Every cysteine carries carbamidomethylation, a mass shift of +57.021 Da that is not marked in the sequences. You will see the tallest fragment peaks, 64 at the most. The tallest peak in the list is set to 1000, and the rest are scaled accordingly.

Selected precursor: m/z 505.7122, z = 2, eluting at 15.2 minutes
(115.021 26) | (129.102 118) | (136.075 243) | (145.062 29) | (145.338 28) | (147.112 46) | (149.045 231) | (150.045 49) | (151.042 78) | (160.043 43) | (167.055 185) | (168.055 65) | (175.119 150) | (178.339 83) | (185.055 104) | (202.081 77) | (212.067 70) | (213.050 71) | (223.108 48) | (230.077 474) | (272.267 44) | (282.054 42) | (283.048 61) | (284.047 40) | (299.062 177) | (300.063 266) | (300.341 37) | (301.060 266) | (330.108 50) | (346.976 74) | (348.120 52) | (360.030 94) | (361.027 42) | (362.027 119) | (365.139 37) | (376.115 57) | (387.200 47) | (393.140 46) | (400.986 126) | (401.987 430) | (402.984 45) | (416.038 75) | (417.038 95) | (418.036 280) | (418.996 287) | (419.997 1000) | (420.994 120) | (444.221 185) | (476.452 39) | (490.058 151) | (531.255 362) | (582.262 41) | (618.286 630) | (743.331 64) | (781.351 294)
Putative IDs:
  DNYSSGPDR (prob. 0.99)
PTMs: none | Formula: C40H59N13O18 | Calculated mass: 1009.4101 Da | Mass error: -0.3 ppm | Bonds covered: 6 of 8 | Observed mass: 1009.410 Da
Ion assignments: imm(Y) (136.075), y_1 (175.119), a_2 (202.081), b_2-H2O (212.067), b_2-NH3 (213.050), b_2 (230.077), b_3-NH3 (376.115), y_3 (387.200), b_3 (393.140), y_4 (444.221), y_5 (531.255), y_6 (618.286), y_7 (781.351)

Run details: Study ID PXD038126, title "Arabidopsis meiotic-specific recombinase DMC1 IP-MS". Sampled organism(s): Arabidopsis thaliana. The study searched for regulators of the meiotic recombinase DMC1 stability in Arabidopsis by anti-FLAG immunoprecipitation-mass spectrometry of DMC1-FLAG transgenic plants, with empty-vector (FLAG) plants used to remove background interactors. Candidate interactors were analysed for GO enrichment and DMC1 ubiquitination sites were mapped. Recorded for this sample: treatment: anti-FLAG immunoprecipitation. Digested with trypsin. Acquisition details: instrument Orbitrap Fusion Lumos, fragmentation HCD.